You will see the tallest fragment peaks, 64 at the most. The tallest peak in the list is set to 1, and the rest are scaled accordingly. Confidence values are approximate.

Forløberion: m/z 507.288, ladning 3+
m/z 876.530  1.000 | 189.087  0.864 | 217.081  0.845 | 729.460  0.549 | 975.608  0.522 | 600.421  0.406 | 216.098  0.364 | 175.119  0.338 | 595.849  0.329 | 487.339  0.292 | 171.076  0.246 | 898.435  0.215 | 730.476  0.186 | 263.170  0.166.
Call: SEISQVFEIALKR - 99%
Modifications: none
Elemental formula: C68H114N18O21
Calculated mass: 1518.8406 Da
Bonds covered: 8 of 12
Taxon: Mus musculus
Fragment ions:
  175.119 y1
  487.339 y4
  600.421 y5
  729.460 y6
  876.530 y7
  975.608 y8
  595.849 y10^2+
  217.081 b2
  189.087 a2
  216.098 internal-SQ

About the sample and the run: The sample under study is from Mus musculus. The enzyme used for digestion was trypsin. Peptides were fragmented with HCD and the spectra were recorded on Orbitrap Exploris 480.